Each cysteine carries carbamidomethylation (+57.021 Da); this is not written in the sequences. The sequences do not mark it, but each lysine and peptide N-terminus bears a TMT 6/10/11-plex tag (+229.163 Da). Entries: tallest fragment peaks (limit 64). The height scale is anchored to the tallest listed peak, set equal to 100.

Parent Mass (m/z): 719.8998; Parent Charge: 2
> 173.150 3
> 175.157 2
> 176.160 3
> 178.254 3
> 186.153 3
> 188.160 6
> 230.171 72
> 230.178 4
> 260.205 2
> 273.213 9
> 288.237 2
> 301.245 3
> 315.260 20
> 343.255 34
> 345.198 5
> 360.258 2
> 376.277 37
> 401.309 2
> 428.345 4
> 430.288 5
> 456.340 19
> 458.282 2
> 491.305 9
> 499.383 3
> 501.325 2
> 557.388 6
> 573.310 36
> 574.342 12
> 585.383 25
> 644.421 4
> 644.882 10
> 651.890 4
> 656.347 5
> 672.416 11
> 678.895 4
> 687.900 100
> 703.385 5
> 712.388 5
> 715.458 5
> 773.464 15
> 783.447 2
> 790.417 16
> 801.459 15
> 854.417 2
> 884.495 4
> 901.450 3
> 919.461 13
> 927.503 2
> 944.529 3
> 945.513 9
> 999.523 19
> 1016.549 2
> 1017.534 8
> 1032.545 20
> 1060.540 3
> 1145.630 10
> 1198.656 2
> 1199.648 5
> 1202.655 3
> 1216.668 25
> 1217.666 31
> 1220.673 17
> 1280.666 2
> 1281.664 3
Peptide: LLESEM(ox)DK
Confidence: confident, 99%
Elemental formula: C56[13C]8H109N11[15N]2O21S; Calculated mass: 1437.7791 Da; Precursor error: +4.1 ppm; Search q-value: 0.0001; Protein: Chaperone protein ClpB (clpB, B8FXB9); Location: 554-561; Organism: Desulfitobacterium hafniense; Precursor neutral mass: 1437.785 Da; Order taken from the database: none
Peak identities:
376.277: y1
491.305: y2
854.417: y5
343.255: b1
456.340: b2
585.383: b3
672.416: b4
801.459: b5
574.342: y3-CH4SO
703.385: y4-CH4SO
790.417: y5-CH4SO
919.461: y6-CH4SO
1032.545: y7-CH4SO
783.447: b5-H2O
884.495: b6-CH4SO
999.523: b7-CH4SO
315.260: a1
428.345: a2
557.388: a3
644.421: a4
773.464: a5
687.900: precursor-CH4SO++
230.171: tag ion

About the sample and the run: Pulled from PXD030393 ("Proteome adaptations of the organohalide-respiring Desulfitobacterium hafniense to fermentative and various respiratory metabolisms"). The sample comes from Desulfitobacterium hafniense DCB-2. Sample details: strain: DCB-2; material: cells; extract: OFF-Gel peptide fraction; fraction: 01. The protein sample was treated with trypsin for digestion. Fragmentation was carried out by HCD, with Orbitrap Fusion Lumos as the instrument.